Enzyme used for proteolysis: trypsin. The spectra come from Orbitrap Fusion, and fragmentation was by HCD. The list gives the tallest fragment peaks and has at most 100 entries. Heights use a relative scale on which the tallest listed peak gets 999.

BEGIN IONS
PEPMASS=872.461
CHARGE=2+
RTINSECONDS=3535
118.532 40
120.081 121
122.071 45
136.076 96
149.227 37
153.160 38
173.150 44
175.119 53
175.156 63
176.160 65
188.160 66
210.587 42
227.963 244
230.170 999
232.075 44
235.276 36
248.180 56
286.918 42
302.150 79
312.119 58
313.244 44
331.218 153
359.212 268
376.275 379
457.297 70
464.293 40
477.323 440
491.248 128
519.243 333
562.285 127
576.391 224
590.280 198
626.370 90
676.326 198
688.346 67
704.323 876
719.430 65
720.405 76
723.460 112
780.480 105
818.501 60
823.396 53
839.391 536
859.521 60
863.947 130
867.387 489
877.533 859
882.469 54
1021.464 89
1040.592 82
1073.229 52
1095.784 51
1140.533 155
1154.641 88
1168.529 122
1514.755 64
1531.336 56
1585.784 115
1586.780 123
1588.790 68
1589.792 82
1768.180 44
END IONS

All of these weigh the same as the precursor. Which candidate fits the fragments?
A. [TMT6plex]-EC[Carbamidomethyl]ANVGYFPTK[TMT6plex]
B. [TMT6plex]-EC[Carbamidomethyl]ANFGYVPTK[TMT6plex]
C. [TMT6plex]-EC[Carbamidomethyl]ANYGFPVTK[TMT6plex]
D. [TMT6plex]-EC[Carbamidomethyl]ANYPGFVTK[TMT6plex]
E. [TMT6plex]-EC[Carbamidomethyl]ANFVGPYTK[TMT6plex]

D = [TMT6plex]-EC[Carbamidomethyl]ANYPGFVTK[TMT6plex].

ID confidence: 99%
Peak identities: immonium F (120.081) | immonium Y (136.076) | intact tag (230.170) | internal C[Carbamidomethyl]A (232.075) | internal PGF (302.150) | a1 (331.218) | b1 (359.212) | y1 (376.275) | y2 (477.323) | a2 (491.248) | b2 (519.243) | a3 (562.285) | y3 (576.391) | b3 (590.280) | a4 (676.326) | b4 (704.323) | y4 (723.460) | y5 (780.480) | a5 (839.391) | y6-H2O (859.521) | precursor-NH3^2 (863.947) | b5 (867.387) | y6 (877.533) | b7 (1021.464) | y7 (1040.592) | a8 (1140.533) | y8 (1154.641) | b8 (1168.529)